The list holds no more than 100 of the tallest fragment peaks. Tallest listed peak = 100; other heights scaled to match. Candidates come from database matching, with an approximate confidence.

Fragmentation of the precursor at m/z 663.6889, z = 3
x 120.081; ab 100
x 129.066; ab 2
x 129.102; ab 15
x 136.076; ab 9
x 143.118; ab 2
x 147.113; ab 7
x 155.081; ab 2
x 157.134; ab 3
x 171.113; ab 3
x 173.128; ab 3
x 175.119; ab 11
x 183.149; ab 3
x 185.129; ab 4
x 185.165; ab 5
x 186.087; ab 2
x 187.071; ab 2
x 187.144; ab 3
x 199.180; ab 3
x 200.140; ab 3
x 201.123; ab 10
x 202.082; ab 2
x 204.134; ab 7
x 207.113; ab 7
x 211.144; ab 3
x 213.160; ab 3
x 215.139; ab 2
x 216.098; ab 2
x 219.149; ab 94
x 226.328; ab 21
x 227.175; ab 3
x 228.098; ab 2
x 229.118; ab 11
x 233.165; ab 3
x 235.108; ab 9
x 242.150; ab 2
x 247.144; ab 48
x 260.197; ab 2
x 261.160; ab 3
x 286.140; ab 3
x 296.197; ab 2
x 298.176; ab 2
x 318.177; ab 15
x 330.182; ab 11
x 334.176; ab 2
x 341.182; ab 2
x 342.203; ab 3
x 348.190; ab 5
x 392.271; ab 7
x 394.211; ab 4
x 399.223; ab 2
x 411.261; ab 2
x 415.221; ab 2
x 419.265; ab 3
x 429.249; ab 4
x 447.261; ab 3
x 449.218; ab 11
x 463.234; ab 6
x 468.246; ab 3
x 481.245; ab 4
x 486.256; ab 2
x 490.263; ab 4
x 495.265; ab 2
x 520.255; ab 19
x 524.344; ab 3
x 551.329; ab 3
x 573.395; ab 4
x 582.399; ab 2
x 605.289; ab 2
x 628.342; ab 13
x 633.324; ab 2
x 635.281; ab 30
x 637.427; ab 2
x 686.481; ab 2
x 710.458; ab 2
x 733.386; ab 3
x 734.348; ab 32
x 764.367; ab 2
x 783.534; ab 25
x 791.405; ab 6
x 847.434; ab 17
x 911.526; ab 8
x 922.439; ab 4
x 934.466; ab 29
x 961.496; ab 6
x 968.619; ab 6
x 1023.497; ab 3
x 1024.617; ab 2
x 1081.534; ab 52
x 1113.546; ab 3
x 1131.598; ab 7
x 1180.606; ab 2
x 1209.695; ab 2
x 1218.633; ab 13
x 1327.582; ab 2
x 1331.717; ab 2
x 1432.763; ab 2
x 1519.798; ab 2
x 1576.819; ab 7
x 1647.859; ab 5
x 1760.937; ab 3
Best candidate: IDLAGSTLSGILDKDLSDR
Reliability: 0.90
Theoretical neutral mass: 1988.0426 Da; Intensity explained: 11%; Neutral mass: 1988.045 Da; Order not shown by the fragments: I1-D2, G10-I11, L12-D13, L16-D18
Labelled peaks:
- 175.119: y1
- 201.123: a2
- 229.118: b2
- 342.203: b3
- 490.263: y4
- 605.289: y5
- 733.386: y6
- 961.496: y8
- 1131.598: y10
- 1218.633: y11
- 1331.717: y12
- 1432.763: y13
- 1519.798: y14
- 1576.819: y15
- 1647.859: y16
- 1760.937: y17

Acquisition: The biological material was derived from Rattus norvegicus. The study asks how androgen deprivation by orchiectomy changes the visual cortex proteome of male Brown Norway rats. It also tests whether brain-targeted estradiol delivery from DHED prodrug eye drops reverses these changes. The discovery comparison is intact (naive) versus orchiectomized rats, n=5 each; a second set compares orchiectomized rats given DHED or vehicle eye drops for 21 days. Sample conditions: strain: Brown Norway; material: visual cortex; treatment: orchiectomy. Proteins were proteolysed with trypsin. Data were collected on Orbitrap Exploris 480.